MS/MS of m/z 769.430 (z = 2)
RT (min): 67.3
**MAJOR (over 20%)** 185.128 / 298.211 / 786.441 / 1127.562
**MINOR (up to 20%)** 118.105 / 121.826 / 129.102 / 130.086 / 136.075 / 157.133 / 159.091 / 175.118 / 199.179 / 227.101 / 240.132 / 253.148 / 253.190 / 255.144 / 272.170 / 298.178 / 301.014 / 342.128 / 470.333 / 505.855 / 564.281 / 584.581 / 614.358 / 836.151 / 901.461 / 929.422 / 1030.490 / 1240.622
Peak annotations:
ion	m/z
y11	1127.562
b2	185.128
b3	298.211
y8	786.441
y9	901.461
a2	157.133
internal-PED	342.128
internal-PE	227.101
y11²⁺	564.281
y6	614.358
y1	175.118
y2	272.170
y2-NH3	255.144
Suggested sequence: LAILPEDTAGTLAPR (confident, 99%)
Mods: none
Formula: C68H116N18O22
Matched intensity: 73%
Bond coverage: 8 of 14
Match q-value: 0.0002
Protein's organism: Nitrospira moscoviensis

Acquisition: This sample is of Nitrospira moscoviensis origin. enzyme=trypsin. Mass spectrometer: Q Exactive.